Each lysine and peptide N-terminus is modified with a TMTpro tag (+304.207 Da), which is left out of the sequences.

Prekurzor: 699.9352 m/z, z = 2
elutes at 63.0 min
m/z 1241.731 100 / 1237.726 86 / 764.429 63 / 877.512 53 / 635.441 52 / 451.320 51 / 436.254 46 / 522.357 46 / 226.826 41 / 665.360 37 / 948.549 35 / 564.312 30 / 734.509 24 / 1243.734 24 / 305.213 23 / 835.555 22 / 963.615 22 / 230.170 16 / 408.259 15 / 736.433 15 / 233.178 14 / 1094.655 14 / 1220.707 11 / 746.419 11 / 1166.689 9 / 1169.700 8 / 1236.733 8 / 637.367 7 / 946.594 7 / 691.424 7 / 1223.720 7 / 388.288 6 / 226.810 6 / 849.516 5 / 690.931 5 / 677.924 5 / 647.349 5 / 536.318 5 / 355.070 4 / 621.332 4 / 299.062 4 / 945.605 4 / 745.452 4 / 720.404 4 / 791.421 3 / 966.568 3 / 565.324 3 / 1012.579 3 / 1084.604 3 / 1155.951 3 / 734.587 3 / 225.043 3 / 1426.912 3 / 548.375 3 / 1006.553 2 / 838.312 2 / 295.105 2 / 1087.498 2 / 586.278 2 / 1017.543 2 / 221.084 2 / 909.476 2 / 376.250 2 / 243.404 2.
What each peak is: y1 +K at 451.320, y2 +A at 522.357, y3 +L at 635.441, y4 +V at 734.509, y5 +T at 835.555, y6 +Q at 963.615, b1 +M at 436.254, b2 +Q at 564.312, b3 +T at 665.360, b4 +V at 764.429, b5 +L at 877.512, b6 +A at 948.549, y6-H2O at 945.605, y6-NH3 at 946.594, b3-H2O at 647.349, b4-H2O at 746.419, a1 at 408.259, a2 at 536.318, a3 at 637.367, a4 at 736.433, a5 at 849.516, precursor-H2O^2 at 690.931, precursor-NH3^2 at 691.424, whole tag at 305.213
Matches:
1. MQTVLAK [99%]
Mods: only the fixed ones | Molecular formula: C50[13C]14H113N11[15N]4O16S | Explained intensity: 58% | Bonds covered: 6 of 6 | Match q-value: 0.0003 | Neutral mass: 1397.856 Da

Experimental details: The sample was digested using trypsin. Recorded on Orbitrap Fusion Lumos.